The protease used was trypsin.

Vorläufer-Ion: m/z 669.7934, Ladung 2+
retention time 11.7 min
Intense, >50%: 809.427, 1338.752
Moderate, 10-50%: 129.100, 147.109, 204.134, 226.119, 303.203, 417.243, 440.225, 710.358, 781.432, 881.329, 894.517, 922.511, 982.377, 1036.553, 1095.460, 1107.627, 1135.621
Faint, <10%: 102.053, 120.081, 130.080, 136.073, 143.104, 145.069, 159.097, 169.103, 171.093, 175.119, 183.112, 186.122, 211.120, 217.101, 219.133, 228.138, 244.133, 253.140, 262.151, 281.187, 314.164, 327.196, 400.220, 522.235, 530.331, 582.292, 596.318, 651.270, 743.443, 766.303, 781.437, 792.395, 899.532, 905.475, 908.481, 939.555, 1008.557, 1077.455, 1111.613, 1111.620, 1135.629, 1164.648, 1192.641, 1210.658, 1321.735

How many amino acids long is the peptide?
Residues: 12.

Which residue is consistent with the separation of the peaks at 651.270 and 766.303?
The gap amounts to 115.033; the matching residue is aspartate (D) at residue mass 115.027.

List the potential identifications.
GSVITDDEMESR [99%]

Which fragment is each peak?
y1 at 175.119, b3-18 at 226.119, y2 at 262.151, y4 at 522.235, y5 at 651.270, y6 at 766.303, y7 at 881.329, y8 at 982.377, y9 at 1095.460

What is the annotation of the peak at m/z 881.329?
The ion y7 gives the peak at m/z 881.329; it corresponds to the last 7 residues (DDEMESR), charge 1+.

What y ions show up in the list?
y1, y2, y4, y5, y6, y7, y8 and y9.

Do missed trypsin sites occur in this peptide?
None.